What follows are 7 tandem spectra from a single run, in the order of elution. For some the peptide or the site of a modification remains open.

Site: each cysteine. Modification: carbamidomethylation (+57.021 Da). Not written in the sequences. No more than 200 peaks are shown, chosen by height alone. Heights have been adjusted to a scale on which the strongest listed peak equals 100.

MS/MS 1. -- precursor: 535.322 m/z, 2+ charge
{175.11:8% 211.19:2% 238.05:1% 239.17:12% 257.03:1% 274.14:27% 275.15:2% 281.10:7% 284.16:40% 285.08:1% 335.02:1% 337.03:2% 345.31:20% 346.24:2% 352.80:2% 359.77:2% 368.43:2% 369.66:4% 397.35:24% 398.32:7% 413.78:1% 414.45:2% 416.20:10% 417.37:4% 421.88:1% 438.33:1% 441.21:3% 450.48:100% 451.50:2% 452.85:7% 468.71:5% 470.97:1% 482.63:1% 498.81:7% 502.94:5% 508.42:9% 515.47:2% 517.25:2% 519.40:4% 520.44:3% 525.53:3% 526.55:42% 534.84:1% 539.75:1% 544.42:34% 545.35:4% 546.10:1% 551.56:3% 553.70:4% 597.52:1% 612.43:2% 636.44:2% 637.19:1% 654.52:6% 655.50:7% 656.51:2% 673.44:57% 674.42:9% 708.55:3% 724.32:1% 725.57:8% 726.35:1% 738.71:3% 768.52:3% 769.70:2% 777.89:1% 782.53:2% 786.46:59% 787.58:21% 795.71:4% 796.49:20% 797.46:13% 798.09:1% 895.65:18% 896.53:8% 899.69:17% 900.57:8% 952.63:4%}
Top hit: GIIIEQAAVR, confident, 99%
PTMs: none
Explained intensity: 81%
Protein match: Leucine-binding protein domain-containing protein (ACA1_279470, L8H749)
Taxon: Acanthamoeba castellanii
Order not fixed by the main ion series: G1-I2
Identified fragments: y8^2 (450.48), y7 (786.46), y6 (673.44), prec-18^2 (526.55), b3 (284.16), y5 (544.42), y2 (274.14), b4 (397.35), y7 iso1 (787.58), y3 (345.31), b8 (796.49), b9 (895.65), y8 (899.69), b8 iso1 (797.46), y4 (416.20), b5-18 (508.42), y6 iso1 (674.42), b7 (725.57), y1 (175.11), y8 iso1 (900.57), b9 iso1 (896.53), y6-18 (655.50), b6 (654.52), y5 iso1 (545.35), y4 iso1 (417.37), b7-17 (708.55), b6-18 (636.44), y6-18 iso1 (656.51)

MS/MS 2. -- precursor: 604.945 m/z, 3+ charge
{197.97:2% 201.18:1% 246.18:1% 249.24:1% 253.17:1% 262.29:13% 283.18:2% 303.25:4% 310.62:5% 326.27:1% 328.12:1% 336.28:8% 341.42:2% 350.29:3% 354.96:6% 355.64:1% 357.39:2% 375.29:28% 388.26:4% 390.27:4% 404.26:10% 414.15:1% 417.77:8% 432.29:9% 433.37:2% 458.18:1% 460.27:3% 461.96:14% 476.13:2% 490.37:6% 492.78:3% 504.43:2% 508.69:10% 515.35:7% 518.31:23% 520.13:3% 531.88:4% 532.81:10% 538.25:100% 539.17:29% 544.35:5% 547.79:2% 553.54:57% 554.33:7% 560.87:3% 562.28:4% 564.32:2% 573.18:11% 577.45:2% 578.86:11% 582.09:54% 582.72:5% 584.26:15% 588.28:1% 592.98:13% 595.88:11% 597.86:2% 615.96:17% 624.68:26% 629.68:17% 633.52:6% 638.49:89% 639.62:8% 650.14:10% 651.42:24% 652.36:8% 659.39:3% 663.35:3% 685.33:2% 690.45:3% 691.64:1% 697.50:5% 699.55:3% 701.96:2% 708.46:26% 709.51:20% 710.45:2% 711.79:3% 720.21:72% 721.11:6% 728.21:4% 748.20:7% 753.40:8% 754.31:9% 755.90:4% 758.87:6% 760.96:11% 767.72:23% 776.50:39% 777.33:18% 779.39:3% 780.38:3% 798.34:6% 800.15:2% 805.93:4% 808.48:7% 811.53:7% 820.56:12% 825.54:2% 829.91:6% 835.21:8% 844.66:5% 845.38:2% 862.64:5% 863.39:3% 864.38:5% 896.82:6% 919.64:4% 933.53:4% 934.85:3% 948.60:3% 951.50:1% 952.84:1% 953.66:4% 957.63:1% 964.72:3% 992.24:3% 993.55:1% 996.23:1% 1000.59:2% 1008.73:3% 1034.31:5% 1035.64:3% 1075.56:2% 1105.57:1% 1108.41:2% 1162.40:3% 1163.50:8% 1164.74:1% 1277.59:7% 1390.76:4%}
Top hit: HDFDSPYGDAGLYLSR, confident, 99%
PTMs: none
Explained intensity: 51%
Protein match: Leucine-binding protein domain-containing protein (ACA1_279470, L8H749)
Taxon: Acanthamoeba castellanii
Order not fixed by the main ion series: H1-D2, F3-D4, S5-Y7, S15-R16
Identified fragments: y4 (538.25), b12^2 (638.49), b13^2 (720.21), b10^2 (553.54), b11^2 (582.09), b14^2 (776.50), y4 iso1 (539.17), y3 (375.29), y6 (708.46), y5 (651.42), b5-18 (584.26), y2 (262.29), b9-18^2 (508.69), y12^2 (650.14), y5 iso1 (652.36), b4 (515.35), y9-18 (933.53), b8^2 (460.27), b11 (1162.40), y7 (779.39), y6-18 (690.45), b2 (253.17), y6-18 iso1 (691.64), y9 (951.50)

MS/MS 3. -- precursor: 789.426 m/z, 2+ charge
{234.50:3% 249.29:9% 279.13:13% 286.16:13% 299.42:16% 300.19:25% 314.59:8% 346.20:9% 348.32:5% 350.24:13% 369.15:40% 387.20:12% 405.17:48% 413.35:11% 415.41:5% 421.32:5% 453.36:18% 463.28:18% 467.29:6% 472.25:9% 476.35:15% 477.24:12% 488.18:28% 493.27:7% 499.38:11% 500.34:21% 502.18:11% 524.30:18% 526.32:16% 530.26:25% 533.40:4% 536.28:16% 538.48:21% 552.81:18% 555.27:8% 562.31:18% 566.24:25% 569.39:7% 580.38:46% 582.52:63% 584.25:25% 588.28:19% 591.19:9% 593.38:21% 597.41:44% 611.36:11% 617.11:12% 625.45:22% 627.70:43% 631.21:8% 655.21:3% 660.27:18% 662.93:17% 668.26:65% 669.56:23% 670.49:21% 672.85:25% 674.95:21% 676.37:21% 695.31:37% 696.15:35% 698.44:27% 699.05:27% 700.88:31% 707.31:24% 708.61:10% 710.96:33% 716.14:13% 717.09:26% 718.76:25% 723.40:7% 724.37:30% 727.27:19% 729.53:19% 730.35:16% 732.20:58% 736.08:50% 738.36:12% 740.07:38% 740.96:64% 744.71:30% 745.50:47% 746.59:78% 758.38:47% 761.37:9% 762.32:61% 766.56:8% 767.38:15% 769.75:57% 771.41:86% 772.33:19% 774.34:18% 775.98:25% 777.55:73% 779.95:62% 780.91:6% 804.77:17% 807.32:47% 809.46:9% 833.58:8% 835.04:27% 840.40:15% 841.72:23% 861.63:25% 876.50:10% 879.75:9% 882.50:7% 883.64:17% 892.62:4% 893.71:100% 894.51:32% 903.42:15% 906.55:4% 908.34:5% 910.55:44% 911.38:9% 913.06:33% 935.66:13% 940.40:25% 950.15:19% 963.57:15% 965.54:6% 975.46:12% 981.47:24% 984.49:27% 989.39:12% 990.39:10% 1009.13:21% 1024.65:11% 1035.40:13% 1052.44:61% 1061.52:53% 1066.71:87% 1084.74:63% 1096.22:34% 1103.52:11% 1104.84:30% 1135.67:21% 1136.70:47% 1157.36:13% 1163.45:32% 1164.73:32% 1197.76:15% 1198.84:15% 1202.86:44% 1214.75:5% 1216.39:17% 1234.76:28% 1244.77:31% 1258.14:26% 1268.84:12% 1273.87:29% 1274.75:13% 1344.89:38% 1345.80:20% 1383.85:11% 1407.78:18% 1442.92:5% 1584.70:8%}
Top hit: LVEAIAATDTVLFSGA, likely, 75%
Identified fragments: b7 (668.26), b11 (1084.74), y11 (1052.44), b6 (597.41), y9 (910.55), b13 (1344.89), y10 (981.47), y6 (593.38), b13 iso1 (1345.80), b5 (526.32), y5-18 (476.35), b12 (1197.76), b4 (413.35), y9 iso1 (911.38), y8 (809.46), a6 (569.39), y9-18 (892.62)

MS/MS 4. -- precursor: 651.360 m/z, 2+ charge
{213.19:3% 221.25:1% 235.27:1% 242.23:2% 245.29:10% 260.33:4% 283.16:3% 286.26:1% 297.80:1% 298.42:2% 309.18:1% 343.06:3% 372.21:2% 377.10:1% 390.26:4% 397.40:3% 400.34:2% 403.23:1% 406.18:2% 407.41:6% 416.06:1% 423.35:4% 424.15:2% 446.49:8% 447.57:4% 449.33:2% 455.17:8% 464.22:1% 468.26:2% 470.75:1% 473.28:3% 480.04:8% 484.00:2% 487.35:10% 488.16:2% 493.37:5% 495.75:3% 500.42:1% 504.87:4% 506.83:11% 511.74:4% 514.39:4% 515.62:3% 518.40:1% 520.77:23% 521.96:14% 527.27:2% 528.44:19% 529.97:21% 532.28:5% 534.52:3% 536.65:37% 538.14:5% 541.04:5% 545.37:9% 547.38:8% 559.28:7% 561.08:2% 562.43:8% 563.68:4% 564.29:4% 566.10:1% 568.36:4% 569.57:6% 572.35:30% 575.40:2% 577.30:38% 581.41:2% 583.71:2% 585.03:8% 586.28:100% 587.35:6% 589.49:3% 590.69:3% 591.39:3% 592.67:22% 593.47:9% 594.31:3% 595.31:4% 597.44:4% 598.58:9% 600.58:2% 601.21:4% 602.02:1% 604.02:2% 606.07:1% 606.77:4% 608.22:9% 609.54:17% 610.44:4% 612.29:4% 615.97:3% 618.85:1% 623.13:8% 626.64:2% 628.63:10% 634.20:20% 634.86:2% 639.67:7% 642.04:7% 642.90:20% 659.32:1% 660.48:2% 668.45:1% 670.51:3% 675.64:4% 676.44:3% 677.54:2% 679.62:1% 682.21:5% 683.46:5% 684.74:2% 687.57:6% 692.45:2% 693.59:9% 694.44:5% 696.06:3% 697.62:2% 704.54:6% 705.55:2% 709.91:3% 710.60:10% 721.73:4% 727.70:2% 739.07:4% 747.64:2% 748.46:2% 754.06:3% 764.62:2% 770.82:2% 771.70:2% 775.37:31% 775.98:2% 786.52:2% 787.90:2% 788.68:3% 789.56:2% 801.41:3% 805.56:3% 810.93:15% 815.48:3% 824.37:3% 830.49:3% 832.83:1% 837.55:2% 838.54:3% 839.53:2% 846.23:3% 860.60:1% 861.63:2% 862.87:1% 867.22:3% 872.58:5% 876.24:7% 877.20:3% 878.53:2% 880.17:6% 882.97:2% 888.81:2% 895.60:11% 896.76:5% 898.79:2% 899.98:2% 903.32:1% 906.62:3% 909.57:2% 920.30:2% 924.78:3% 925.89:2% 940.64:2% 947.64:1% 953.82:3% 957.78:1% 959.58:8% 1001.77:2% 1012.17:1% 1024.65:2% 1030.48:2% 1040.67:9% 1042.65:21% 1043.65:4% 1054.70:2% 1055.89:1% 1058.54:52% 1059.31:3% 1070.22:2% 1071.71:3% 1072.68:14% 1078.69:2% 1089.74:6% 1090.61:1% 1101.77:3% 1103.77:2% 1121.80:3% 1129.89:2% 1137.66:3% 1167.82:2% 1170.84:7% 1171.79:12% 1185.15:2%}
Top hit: LVPLDATNAFQL, confident, 99%
PTMs: none
Explained intensity: 12%
Order not fixed by the main ion series: L1-V2, P3-D5, N8-A9, Q11-L12
Identified fragments: b10 (1042.65), b6 (609.54), y10-17 (1072.68), y11-17 (1171.79), b9 (895.60), b7 (710.60), y6 (693.59), y3 (407.41), y10 (1089.74), y6 iso1 (694.44), b9 iso1 (896.76), b6 iso1 (610.44), y2 (260.33), b10 iso1 (1043.65), y10-18 (1071.71), y7 (764.62), y10 iso1 (1090.61)

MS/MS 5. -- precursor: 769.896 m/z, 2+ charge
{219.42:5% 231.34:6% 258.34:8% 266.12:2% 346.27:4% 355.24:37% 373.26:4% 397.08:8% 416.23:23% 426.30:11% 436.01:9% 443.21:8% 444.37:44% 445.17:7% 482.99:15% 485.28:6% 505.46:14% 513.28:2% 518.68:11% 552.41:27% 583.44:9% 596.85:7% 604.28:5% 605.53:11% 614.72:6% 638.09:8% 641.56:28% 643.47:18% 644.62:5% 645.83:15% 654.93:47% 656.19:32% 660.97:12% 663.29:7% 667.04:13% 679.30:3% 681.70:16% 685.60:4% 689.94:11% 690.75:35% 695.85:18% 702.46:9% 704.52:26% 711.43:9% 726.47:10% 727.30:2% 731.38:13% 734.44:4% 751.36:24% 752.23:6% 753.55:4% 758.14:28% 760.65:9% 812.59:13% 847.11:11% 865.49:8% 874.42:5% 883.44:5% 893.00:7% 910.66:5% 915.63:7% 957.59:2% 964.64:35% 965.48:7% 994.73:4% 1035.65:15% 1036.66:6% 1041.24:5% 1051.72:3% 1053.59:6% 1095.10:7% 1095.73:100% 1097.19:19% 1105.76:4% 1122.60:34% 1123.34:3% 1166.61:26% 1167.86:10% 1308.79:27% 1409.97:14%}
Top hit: AEATAPDAPNIAWVL, confident, 99%
PTMs: none
Explained intensity: 36%
Protein match: Exported protein, putative (ACA1_207480, L8H0M4)
Taxon: Acanthamoeba castellanii
Order not fixed by the main ion series: A1-T4, P6-D7, P9-I11, V14-L15
Identified fragments: y10 (1095.73), b5 (444.37), b4-18 (355.24), b12 (1122.60), b7 (656.19), b13 (1308.79), y11 (1166.61), a5 (416.23), y7 (812.59), b5-18 (426.30), y5-18 (583.44), y8-18 (865.49), b5 iso1 (445.17), y2 (231.34), y8 (883.44), b4 (373.26), b12-17 (1105.76), b11 (1051.72), a6 (513.28)

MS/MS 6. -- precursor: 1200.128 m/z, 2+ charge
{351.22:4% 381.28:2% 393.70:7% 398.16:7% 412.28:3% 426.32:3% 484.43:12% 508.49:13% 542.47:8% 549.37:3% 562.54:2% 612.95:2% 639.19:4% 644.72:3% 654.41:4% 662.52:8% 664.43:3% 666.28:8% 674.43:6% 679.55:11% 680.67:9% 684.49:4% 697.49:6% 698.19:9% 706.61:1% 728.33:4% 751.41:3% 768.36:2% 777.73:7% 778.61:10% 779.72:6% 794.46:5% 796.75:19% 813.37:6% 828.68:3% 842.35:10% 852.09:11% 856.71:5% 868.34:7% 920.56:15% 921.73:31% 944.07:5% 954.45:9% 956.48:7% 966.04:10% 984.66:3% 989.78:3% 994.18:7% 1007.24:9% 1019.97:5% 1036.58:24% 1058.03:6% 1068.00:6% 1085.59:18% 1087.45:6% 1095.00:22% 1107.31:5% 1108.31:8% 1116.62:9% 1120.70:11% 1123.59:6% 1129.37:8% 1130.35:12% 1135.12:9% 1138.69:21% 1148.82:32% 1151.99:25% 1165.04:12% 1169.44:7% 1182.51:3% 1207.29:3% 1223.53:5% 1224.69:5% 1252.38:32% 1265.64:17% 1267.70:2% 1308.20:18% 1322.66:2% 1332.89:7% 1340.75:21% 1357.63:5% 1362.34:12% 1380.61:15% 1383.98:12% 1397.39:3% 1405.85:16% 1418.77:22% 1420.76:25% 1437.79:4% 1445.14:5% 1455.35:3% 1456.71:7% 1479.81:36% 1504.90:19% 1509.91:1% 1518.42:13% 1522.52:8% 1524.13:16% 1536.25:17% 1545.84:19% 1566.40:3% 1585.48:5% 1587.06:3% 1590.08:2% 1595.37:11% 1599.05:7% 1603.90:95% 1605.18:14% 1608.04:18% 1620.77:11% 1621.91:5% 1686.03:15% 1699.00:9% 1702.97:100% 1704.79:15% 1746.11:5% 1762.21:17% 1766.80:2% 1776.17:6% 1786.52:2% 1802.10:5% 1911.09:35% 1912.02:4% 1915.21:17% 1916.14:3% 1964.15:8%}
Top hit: NSSPVLVVPTESGLVQGFVQNDL, probable, 90%
PTMs: none
Explained intensity: 31%
Protein match: Carboxylic ester hydrolase (ACA1_183640, L8H9L6)
Taxon: Acanthamoeba castellanii
Order not fixed by the main ion series: N1-V5, P9-T10, S12-G13, G17-V19, Q20-L23
Identified fragments: y16 (1702.97), y15 (1603.90), b15 (1479.81), b19 (1911.09), b8 (796.75), b16 (1608.04), y18 (1915.21), y13 (1405.85), y16-17 (1686.03), b14 (1380.61), y8 (920.56), b7-18 (679.55), b8-18 (778.61), b11 (1123.59), b7 (697.49), y17 (1802.10), b19 iso1 (1912.02), y18 iso1 (1916.14), b13 (1267.70), b16-18 (1590.08)

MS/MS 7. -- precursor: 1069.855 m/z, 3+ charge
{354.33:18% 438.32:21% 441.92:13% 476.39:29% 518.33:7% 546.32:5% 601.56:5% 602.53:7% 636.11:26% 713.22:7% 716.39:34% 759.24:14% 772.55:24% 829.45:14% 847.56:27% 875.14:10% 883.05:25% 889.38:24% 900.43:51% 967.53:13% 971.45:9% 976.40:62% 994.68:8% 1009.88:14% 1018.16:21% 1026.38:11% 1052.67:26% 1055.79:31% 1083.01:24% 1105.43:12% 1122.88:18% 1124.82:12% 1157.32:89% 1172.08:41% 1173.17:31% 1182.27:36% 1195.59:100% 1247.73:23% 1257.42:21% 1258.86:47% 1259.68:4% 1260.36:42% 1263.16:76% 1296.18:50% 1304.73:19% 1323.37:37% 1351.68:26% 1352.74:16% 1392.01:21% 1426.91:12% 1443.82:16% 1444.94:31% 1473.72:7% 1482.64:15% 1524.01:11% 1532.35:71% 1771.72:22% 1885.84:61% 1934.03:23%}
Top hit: LFQVLDEPTITWPDDDTVQFWQTADVK, probable, 90%
PTMs: none
Explained intensity: 26%
Protein match: Zinc finger protein (ACA1_066080, L8GXW3)
Taxon: Acanthamoeba castellanii
Order not fixed by the main ion series: L1-L5, P8-T9, I10-T11, P13-D16, T17-Q19, W21-K27
Identified fragments: y16^2 (976.40), b16 (1885.84), b20-18^2 (1172.08), y20^2 (1182.27), b6 (716.39), y7 (847.56), y23-18^2 (1351.68), y15^2 (883.05), y18^2 (1083.01), b12 (1443.82), y7-18 (829.45), y9-17 (1105.43), y17^2 or b9-17 (1026.38), y8 (994.68), y10-18^2 (602.53), b5 (601.56)

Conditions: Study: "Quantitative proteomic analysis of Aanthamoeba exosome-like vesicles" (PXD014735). Organism: Acanthamoeba castellanii. The study characterises extracellular vesicles released by the free-living amoeba Acanthamoeba castellanii and tests their effects on host cells. Vesicles purified from culture supernatant were profiled by label-free LC-MS/MS proteomics in a single run. Peptides were generated by digestion with trypsin. Acquisition: CID on LTQ Orbitrap. Fragment tolerance: 0.5 m/z.